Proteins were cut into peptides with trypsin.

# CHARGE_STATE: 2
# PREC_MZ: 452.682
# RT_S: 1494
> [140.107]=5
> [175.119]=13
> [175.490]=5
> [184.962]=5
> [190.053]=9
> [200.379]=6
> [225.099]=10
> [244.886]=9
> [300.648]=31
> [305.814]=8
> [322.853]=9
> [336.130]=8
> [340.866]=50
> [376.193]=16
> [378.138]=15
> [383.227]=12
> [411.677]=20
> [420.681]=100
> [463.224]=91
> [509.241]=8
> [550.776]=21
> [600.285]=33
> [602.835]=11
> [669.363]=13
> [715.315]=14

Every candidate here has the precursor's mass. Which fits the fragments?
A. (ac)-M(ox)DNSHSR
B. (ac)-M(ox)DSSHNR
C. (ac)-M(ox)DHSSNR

Which one? C, (ac)-M(ox)DHSSNR. Number of matched b and y ions: 5 for A, 5 for B and 7 for C.

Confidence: confident
Annotation:
y1+ 175.12
b1+ 190.05
y5++ 300.65
y3+ 376.19
b3-CH4SO+ 378.14
precursor-CH4SO++ 420.68
y4+ 463.22
y5+ 600.29
y6+ 715.32